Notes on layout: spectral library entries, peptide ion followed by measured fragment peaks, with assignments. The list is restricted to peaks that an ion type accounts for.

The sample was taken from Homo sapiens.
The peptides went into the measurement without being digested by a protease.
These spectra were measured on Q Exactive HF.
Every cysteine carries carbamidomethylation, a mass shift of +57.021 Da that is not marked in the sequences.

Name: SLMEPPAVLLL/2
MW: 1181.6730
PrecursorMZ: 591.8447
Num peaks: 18
86.097 999 imm(L/I)
104.053 69 imm(M)
132.102 77 y1
173.128 226 a2
201.124 179 b2
227.176 66 y2-H2O
245.186 211 y2
261.091 46 ME internal
266.150 96 PPA internal
332.164 56 b3
365.218 198 PPAV internal
478.302 279 PPAVL internal
583.324 17 precursor-NH3++
722.481 254 y7
726.348 153 b7
825.417 660 b8
920.490 24 b9-H2O
938.497 375 b9
Confidence: 0.99

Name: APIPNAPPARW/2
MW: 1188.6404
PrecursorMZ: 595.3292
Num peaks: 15
86.097 230 imm(L/I)
141.103 71 a2
169.097 144 b2
212.103 72 PN internal
282.181 43 b3
283.141 75 PNA internal
313.674 18 y5++
446.227 17 y8-NH3++
529.289 34 y4
564.317 11 b6
626.342 208 y5
697.378 100 y6
811.422 86 y7
908.475 999 y8
1021.557 38 y9
Confidence: 0.99

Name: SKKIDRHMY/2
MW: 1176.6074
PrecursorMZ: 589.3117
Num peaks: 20
84.081 39 imm(K-NH3)
136.076 20 imm(Y)
198.124 17 b2-H2O
199.108 10 b2-NH3
216.135 70 b2
313.121 20 y2
450.180 17 y3
457.313 20 b4
572.341 25 b5
606.281 70 y4
721.309 105 y5
728.442 16 b6
834.394 238 y6
865.504 80 b7
945.460 32 y7-NH3
962.488 403 y7
968.543 14 a8
996.541 212 b8
1090.582 38 y8
1177.614 999 precursor
Confidence: 0.99

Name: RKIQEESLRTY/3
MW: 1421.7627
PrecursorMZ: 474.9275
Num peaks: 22
101.071 30 imm(Q)
102.055 44 imm(E)
136.076 70 imm(Y)
182.081 57 y1
255.163 26 b4-NH3++
283.128 16 y2
328.199 14 b5++
392.720 16 b6++
398.288 25 b3
439.230 50 y3
468.925 44 precursor-H2O+++
509.319 75 b4-NH3
526.345 25 b4
552.313 96 y4
639.346 372 y5
655.388 39 b5
750.376 17 y6-H2O
768.388 257 y6
879.424 14 y7-H2O
897.428 175 y7
1140.644 26 b9
1422.767 999 precursor
Confidence: 0.99

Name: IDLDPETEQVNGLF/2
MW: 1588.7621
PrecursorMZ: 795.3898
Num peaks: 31
120.081 867 imm(F)
143.118 189 GL-CO internal
166.087 638 y1
171.113 189 GL internal
172.072 173 NG internal
201.124 243 a2
227.103 186 PE internal
229.119 930 b2
271.140 106 VNG internal
279.171 220 y2
285.156 428 NGL internal
310.140 113 PET-H2O internal
328.150 148 PET internal
342.129 95 DPE internal
342.203 203 b3
344.145 330 DLD internal
450.236 117 y4
457.193 128 PETE internal
457.229 999 b4
585.251 414 PETEQ internal
683.316 393 b6
766.361 135 b7-H2O
784.372 171 b7
895.406 149 b8-H2O
913.418 389 b8
1023.455 142 b9-H2O
1041.472 835 b9
1115.524 183 y10-H2O
1133.536 163 y10
1140.538 309 b10
1311.608 979 b12
Confidence: 0.99

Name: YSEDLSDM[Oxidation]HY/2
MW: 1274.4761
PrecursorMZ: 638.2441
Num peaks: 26
102.056 56 imm(E)
110.072 81 imm(H)
136.076 999 imm(Y)
182.082 66 y1
217.082 46 SE internal
223.108 319 a2
233.092 117 b2-H2O
251.103 219 b2
319.140 188 y2
332.109 89 SED internal
362.135 51 b3-H2O
466.177 114 y3
495.174 53 b4
581.205 74 y4
604.238 109 y5-CH4SO
668.235 387 y5
717.321 95 y6-CH4SO
781.317 231 y6
832.345 129 y7-CH4SO
896.344 250 y7
961.390 182 y8-CH4SO
1007.374 80 y8-H2O
1025.388 264 y8
1048.422 229 y9-CH4SO
1094.403 74 b9
1112.421 364 y9
Confidence: 0.99